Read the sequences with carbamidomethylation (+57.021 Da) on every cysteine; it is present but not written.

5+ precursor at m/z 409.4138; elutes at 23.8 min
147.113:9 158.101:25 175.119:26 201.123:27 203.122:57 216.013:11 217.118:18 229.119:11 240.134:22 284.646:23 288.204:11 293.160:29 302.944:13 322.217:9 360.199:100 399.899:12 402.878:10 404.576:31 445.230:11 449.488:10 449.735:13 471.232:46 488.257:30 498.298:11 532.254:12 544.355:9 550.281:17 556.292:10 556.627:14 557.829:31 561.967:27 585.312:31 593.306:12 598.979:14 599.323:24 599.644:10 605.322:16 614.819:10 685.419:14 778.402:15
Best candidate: MVEKDQDGGRKLTPQGQR, 0.90
Molecular formula: C83H143N29O29S | Monoisotopic mass: 2042.0327 Da | Precursor mass error: -0.1 ppm | Bond coverage: 7 of 17 | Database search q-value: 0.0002 | Protein's organism: Homo sapiens
Matched peaks:
- 175.119: y(1)
- 360.199: y(3)
- 585.312: y(5)
- 293.160: y(5)²⁺
- 399.899: y(11)³⁺
- 561.967: y(15)³⁺
- 488.257: b(4)
- 778.402: b(14)²⁺
- 284.646: y(5)-NH3²⁺
- 471.232: b(4)-NH3
- 203.122: a(2)
- 201.123: internal-VE-CO
- 229.119: internal-VE

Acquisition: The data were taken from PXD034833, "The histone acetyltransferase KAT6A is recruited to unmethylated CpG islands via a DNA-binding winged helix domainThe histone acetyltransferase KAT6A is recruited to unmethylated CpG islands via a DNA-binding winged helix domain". The specimen is from Homo sapiens. Sample conditions: strain: HEK293; material: cells; extract: FLAG immunoprecipitation. Digestion of the proteins employed trypsin. MS2 spectra: HCD, acquired on Q Exactive HF.